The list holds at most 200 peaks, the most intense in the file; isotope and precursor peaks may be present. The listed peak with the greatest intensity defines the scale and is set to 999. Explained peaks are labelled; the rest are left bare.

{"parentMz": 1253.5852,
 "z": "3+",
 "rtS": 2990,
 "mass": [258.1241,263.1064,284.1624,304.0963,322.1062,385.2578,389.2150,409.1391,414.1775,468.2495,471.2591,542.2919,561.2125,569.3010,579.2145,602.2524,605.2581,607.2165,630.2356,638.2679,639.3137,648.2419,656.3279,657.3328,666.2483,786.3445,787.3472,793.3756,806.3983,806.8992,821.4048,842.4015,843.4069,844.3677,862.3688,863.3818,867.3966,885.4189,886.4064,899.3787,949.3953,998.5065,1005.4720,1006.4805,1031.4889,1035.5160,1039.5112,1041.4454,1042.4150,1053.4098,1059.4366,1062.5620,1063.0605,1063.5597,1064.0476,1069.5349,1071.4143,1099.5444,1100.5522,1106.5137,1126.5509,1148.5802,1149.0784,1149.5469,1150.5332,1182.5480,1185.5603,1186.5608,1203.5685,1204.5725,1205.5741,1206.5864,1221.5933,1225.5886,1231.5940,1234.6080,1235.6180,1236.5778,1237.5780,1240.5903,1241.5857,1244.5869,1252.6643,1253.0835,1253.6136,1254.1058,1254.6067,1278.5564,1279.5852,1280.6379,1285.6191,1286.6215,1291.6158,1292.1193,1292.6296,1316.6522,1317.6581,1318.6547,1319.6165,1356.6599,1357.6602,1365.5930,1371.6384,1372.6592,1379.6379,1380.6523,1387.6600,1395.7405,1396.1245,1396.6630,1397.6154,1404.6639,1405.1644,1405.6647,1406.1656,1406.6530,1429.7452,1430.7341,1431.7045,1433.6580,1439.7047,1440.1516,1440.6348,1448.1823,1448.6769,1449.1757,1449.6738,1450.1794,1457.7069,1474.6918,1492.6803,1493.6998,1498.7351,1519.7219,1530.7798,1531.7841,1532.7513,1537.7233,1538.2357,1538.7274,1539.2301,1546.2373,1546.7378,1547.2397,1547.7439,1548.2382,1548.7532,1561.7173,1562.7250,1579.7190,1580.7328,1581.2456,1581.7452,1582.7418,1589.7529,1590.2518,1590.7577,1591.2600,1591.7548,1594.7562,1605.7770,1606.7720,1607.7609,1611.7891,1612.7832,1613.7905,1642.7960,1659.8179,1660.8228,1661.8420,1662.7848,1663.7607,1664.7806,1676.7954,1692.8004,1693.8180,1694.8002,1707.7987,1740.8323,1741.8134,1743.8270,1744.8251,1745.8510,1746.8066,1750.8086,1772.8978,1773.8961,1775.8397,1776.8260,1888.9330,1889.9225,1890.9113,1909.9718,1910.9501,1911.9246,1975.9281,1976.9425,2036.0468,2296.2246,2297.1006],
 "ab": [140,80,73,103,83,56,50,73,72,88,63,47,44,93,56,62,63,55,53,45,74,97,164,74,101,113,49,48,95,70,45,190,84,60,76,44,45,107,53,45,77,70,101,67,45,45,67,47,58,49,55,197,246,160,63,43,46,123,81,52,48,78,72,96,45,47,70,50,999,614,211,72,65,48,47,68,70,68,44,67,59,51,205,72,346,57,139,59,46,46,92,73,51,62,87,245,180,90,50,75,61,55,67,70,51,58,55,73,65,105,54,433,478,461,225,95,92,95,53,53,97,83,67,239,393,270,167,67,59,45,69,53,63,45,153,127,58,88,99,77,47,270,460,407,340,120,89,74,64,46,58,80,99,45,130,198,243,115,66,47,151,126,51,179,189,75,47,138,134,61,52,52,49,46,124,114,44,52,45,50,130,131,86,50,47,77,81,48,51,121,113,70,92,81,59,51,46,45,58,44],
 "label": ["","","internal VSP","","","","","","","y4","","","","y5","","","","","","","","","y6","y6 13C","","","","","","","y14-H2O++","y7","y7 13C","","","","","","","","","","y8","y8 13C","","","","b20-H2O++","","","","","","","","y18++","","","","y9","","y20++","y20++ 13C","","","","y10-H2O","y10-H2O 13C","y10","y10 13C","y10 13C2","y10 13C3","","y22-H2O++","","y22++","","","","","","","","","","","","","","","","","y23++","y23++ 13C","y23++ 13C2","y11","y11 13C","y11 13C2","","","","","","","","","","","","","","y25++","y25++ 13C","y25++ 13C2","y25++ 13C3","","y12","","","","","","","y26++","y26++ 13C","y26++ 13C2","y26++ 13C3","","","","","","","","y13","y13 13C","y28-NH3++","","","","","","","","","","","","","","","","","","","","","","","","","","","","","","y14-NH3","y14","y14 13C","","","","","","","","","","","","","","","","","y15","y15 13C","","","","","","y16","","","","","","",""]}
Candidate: VWSSMSSVSPENGDTGLDHLETLLPTYWSTSFSK, near certain, 99%
Mods: none
Theoretical neutral mass: 3757.7458 Da
Error: -3.2 ppm
Share of listed intensity explained: 37%
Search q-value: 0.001
Residues the ladder does not order: V1-V8, P10-E11, G13-D14, T15-G16, L17-D18, S31-K34

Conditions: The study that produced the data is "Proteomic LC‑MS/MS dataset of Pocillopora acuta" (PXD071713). Species: Pocillopora acuta. Sample details: material: whole larvae (pool of 10); time: stage 4 settler. The digestion used trypsin. MS2 spectra: HCD, acquired on Q Exactive HF.